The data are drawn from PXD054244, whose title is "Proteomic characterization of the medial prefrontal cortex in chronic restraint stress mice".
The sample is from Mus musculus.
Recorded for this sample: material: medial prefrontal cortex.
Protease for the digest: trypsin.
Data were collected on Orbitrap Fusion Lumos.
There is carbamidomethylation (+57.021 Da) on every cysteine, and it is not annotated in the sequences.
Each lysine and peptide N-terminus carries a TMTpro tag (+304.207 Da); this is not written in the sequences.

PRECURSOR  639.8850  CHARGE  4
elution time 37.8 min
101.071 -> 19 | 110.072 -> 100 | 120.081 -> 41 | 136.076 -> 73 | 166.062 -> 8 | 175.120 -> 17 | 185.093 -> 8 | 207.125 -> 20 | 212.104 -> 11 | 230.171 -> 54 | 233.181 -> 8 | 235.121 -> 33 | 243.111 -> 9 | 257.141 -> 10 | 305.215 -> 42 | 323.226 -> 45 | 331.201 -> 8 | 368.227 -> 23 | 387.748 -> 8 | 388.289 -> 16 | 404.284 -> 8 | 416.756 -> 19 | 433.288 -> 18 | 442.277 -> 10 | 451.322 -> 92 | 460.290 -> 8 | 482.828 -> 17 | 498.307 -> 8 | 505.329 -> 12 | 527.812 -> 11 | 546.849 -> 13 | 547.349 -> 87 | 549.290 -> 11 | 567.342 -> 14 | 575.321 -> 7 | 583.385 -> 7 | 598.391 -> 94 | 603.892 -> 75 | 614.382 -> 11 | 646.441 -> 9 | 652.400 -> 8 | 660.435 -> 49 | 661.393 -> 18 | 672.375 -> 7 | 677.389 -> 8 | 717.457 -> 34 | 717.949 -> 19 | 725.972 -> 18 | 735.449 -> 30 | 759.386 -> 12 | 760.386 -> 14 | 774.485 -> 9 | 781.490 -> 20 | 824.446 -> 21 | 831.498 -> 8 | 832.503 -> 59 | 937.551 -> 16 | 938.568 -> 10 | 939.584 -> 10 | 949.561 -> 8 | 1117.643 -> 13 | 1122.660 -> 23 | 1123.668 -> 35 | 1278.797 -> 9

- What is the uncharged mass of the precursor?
  2555.511 Da, found by subtracting 1.00728 from the m/z and multiplying the difference by 4.

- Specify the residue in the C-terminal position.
  Lysine [K].

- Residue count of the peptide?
  13 residues long.

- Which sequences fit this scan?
  KQVEILNQYPHFK (prob. 0.99)

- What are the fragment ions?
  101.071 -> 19 Imm-Q | 110.072 -> 100 Imm-H | 120.081 -> 41 Imm-F | 136.076 -> 73 Imm-Y | 166.062 -> 8 n/a | 175.120 -> 17 n/a | 185.093 -> 8 n/a | 207.125 -> 20 internal PH-28 | 212.104 -> 11 n/a | 230.171 -> 54 n/a | 233.181 -> 8 n/a | 235.121 -> 33 internal PH | 243.111 -> 9 internal NQ | 257.141 -> 10 n/a | 305.215 -> 42 tag ion | 323.226 -> 45 n/a | 331.201 -> 8 n/a | 368.227 -> 23 y3(2+) | 387.748 -> 8 n/a | 388.289 -> 16 n/a | 404.284 -> 8 n/a | 416.756 -> 19 y4(2+) | 433.288 -> 18 n/a | 442.277 -> 10 n/a | 451.322 -> 92 y1 | 460.290 -> 8 n/a | 482.828 -> 17 b3(2+) | 498.307 -> 8 n/a | 505.329 -> 12 n/a | 527.812 -> 11 n/a | 546.849 -> 13 n/a | 547.349 -> 87 b4(2+) | 549.290 -> 11 n/a | 567.342 -> 14 n/a | 575.321 -> 7 n/a | 583.385 -> 7 n/a | 598.391 -> 94 y2 | 603.892 -> 75 b5(2+) | 614.382 -> 11 n/a | 646.441 -> 9 n/a | 652.400 -> 8 n/a | 660.435 -> 49 b6(2+) | 661.393 -> 18 n/a | 672.375 -> 7 n/a | 677.389 -> 8 n/a | 717.457 -> 34 b7(2+) | 717.949 -> 19 n/a | 725.972 -> 18 n/a | 735.449 -> 30 y3 | 759.386 -> 12 n/a | 760.386 -> 14 n/a | 774.485 -> 9 n/a | 781.490 -> 20 b8(2+) | 824.446 -> 21 n/a | 831.498 -> 8 n/a | 832.503 -> 59 y4 | 937.551 -> 16 n/a | 938.568 -> 10 n/a | 939.584 -> 10 n/a | 949.561 -> 8 n/a | 1117.643 -> 13 n/a | 1122.660 -> 23 n/a | 1123.668 -> 35 n/a | 1278.797 -> 9 n/a